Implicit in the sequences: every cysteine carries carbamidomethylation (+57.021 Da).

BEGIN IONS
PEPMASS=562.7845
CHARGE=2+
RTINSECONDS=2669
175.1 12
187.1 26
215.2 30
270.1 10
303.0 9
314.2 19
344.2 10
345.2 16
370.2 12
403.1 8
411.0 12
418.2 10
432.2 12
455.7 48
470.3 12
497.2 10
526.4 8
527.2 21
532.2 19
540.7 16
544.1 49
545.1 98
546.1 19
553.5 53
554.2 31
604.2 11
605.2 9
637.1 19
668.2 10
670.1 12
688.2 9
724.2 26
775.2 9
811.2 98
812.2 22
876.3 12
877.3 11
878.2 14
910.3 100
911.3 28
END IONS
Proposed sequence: TLVSSAM(diox)IDR
Confidence in the match: 0.90
Could also be: none close
Modified residues: dioxidation on M7
Precursor mass error: +0.1 ppm
Share of listed intensity explained: 51%
Cleavages seen: 6 of 9
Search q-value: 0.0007
From protein: Phosphoglucomutase (pgm, P36938)
Protein positions: 348-357
Observed mass: 1123.554 Da
Order not shown by the fragments: T1-L2, A6-M7, I8-D9
What each peak is: 910.3 [y8], 811.2 [y7], 553.5 [p-H2O²⁺], 455.7 [y8²⁺], 215.2 [b2], 911.3 [y8 isotope], 187.1 [a2], 724.2 [y6], 812.2 [y7 isotope], 637.1 [y5], 314.2 [b3], 175.1 [y1], 403.1 [y3]

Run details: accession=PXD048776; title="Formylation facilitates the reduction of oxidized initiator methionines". Sample organism: Escherichia coli. The sample: method: C18 nanoLC, Orbitrap Fusion Lumos, positive mode, DDA CID. The peptides come from proteins digested with trypsin. Precursor fragmentation: CID. Low-resolution MS/MS; allow 0.5 m/z on fragment masses.